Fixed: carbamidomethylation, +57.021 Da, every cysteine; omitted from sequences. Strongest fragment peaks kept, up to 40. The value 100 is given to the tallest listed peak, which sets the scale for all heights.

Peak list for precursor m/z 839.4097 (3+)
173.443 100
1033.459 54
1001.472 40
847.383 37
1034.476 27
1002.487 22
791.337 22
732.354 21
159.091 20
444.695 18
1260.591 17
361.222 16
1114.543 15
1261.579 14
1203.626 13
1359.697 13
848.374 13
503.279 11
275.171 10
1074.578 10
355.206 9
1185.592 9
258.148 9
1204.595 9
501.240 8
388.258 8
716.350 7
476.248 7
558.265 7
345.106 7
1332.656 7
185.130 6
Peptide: (ac)-DKWGDFPIIAAGGIWDNDDIQK
Probability: 0.65
Alternatives: other (confidence 0.35)
Measured neutral mass: 2515.207 Da
Identified fragments:
275.171  y2
388.258  y3
503.279  y4
732.354  y6
847.383  y7
1033.459  y8
1260.591  y11
791.337  b6
444.695  b7(2+)
1001.472  b8
501.240  b8(2+)
1114.543  b9
1185.592  b10
258.148  a2
185.130  internal IA
345.106  internal DND
159.091  immonium W

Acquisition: The sample analysed here came from Fusobacterium nucleatum subsp. nucleatum ATCC 23726. Recorded for this sample: strain: ATCC 23726. The peptides come from proteins digested with trypsin. MS instrument: Orbitrap Fusion | fragmentation: HCD.